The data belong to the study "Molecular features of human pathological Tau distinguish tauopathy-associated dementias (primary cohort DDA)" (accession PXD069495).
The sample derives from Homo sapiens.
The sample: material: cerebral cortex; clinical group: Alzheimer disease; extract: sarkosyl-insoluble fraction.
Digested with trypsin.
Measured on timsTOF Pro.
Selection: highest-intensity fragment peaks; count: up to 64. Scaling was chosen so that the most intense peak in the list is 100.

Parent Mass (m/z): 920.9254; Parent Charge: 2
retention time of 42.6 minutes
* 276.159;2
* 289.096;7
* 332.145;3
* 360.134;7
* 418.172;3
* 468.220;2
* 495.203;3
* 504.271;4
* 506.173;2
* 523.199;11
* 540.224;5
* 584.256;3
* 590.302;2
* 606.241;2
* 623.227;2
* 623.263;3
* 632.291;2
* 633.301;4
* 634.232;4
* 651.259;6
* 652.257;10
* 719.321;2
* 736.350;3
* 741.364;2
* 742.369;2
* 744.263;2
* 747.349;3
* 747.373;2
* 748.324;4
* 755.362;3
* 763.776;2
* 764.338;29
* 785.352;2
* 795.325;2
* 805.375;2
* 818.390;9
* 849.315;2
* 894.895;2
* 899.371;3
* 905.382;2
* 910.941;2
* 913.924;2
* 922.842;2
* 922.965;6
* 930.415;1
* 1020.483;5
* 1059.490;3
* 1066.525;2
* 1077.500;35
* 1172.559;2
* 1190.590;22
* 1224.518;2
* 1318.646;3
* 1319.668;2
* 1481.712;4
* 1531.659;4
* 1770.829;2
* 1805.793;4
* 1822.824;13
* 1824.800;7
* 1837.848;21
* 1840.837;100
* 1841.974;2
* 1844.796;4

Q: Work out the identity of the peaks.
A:
276.159 y2 +EK
504.271 y4 +DL
633.301 y5 +E
747.349 y6 +N
818.390 y7 +A
1020.483 y9 +TT
1077.500 y10 +G
1190.590 y11 +I
1318.646 y12 +Q
1481.712 y13 +Y
741.364 y13^2
805.375 y15^2 +GA
289.096 b3 +C[+71.0371]GG
360.134 b4 +A
523.199 b5 +Y
651.259 b6 +Q
764.338 b7 +I
1059.490 y10-H2O
1172.559 y11-H2O
634.232 b6-NH3
905.382 b9-NH3
495.203 a5
623.263 a6
736.350 a7
1840.837 precursor

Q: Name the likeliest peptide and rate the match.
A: C[+71.0371]GGAYQIGTTANEDLEK - very high

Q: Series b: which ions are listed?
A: b3, b4, b5, b6 and b7.

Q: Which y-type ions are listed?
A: y2, y4, y5, y6, y7, y9, y10, y11, y12, y13 and y15.